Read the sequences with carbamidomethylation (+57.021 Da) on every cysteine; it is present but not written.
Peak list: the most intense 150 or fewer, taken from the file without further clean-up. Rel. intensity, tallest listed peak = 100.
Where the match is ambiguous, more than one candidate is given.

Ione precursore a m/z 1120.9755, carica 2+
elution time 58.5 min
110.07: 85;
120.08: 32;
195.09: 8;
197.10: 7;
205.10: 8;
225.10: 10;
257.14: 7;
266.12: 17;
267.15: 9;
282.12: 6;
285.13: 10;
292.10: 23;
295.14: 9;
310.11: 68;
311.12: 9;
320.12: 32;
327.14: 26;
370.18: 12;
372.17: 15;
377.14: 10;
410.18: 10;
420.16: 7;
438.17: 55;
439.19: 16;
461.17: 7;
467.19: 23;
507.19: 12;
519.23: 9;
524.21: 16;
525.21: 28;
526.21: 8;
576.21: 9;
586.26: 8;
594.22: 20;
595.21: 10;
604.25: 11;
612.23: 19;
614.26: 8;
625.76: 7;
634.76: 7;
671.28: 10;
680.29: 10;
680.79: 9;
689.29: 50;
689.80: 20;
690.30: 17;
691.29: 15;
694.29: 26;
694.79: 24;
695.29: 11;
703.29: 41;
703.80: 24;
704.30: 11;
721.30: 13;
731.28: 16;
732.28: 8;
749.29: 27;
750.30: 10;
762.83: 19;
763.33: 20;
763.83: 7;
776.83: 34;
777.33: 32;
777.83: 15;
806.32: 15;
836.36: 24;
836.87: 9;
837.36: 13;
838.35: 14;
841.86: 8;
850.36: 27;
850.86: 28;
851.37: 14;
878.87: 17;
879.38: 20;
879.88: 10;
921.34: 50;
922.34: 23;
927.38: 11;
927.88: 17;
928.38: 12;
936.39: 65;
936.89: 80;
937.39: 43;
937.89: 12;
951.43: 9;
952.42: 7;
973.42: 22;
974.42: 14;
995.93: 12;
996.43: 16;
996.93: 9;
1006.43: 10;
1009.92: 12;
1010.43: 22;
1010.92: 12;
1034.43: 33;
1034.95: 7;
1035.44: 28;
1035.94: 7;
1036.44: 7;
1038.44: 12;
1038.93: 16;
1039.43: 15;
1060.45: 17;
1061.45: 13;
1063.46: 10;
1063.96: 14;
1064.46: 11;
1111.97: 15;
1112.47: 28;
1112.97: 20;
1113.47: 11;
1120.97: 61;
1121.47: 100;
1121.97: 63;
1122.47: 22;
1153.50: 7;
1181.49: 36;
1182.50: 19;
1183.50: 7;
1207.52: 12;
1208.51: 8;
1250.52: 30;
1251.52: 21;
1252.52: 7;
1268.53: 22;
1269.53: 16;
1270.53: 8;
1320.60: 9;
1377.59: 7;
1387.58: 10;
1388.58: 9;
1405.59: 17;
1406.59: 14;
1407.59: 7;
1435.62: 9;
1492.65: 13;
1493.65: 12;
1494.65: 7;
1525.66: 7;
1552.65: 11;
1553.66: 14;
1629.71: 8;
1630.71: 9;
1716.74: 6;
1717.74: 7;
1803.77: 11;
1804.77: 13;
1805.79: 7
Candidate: DGHQSSHGDIFSHFFGDFGF - very high
Calculated monoisotopic mass: 2239.9348 Da
Bond coverage: 19 of 19
From protein: DnaJ homolog subfamily B member 11 (DNAJB11, Q9UBS4)
Taxon: Homo sapiens
Matched peaks:
110.07 → H immonium
120.08 → F immonium
195.09 → internal GH
197.10 → internal SH-CO
205.10 → y2-H2O
225.10 → internal SH
257.14 → internal HF-CO
266.12 → internal HQ
267.15 → internal FF-CO
282.12 → a3
285.13 → internal HF
292.10 → b3-H2O
295.14 → internal FF
310.11 → b3
311.12 → b3 13C
320.12 → internal FGD
370.18 → y3
372.17 → internal FSH
377.14 → internal GDFG
410.18 → a4
420.16 → b4-H2O
438.17 → b4
467.19 → y4-H2O
507.19 → b5-H2O
519.23 → internal FSHF
524.21 → y5-H2O
525.21 → b5
526.21 → b5 13C
594.22 → b6-H2O
595.21 → b6-NH3
612.23 → b6
625.76 → b12-H2O^2
634.76 → b12^2
671.28 → y6-H2O
689.29 → y6
690.30 → y6 13C
694.29 → b13-H2O^2
694.79 → b13-H2O^2 13C
695.29 → b13-H2O^2 13C2
703.29 → b13^2
703.80 → b13^2 13C
704.30 → b13^2 13C2
721.30 → a7
731.28 → b7-H2O
732.28 → b7-H2O 13C
749.29 → b7
750.30 → b7 13C
776.83 → b14^2
777.33 → b14^2 13C
777.83 → b14^2 13C2
806.32 → b8
836.36 → y7
837.36 → y7 13C
850.36 → b15^2
850.86 → b15^2 13C
851.37 → b15^2 13C2
878.87 → b16^2
879.38 → b16^2 13C
879.88 → b16^2 13C2
921.34 → b9
922.34 → b9 13C
927.38 → b17-H2O^2
927.88 → b17-NH3^2
928.38 → b17-NH3^2 13C
936.39 → b17^2
936.89 → b17^2 13C
937.39 → b17^2 13C2
937.89 → b17^2 13C3
973.42 → y8
974.42 → y8 13C
1006.43 → a10
1009.92 → b18^2
1010.43 → b18^2 13C
1010.92 → b18^2 13C2
1034.43 → b10
1034.95 → y18^2
1035.44 → b10 13C
1036.44 → b10 13C2
1038.44 → b19^2
1038.93 → b19^2 13C
1039.43 → b19^2 13C2
1060.45 → y9
1061.45 → y9 13C
1063.46 → y19^2
1063.96 → y19^2 13C
1064.46 → y19^2 13C2
1111.97 → precursor-H2O^2
1112.47 → precursor-NH3^2
1112.97 → precursor-NH3^2 13C
1113.47 → precursor-NH3^2 13C2
1120.97 → precursor^2
1121.47 → precursor^2 13C
1121.97 → precursor^2 13C2
1122.47 → precursor^2 13C3
1153.50 → a11
1181.49 → b11
1182.50 → b11 13C
1183.50 → b11 13C2
1207.52 → y10
1208.51 → y10 13C
1250.52 → b12-H2O
1251.52 → b12-H2O 13C
1252.52 → b12-H2O 13C2
1268.53 → b12
1269.53 → b12 13C
1270.53 → b12 13C2
1320.60 → y11
1377.59 → a13
1387.58 → b13-H2O
1388.58 → b13-H2O 13C
1405.59 → b13
1406.59 → b13 13C
1407.59 → b13 13C2
1435.62 → y12
1492.65 → y13
1493.65 → y13 13C
1494.65 → y13 13C2
1552.65 → b14
1553.66 → b14 13C
1629.71 → y14
1630.71 → y14 13C
1716.74 → y15
1717.74 → y15 13C
1803.77 → y16
1804.77 → y16 13C
1805.79 → y16 13C2

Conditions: Species: Homo sapiens. Spectra were acquired by HCD fragmentation.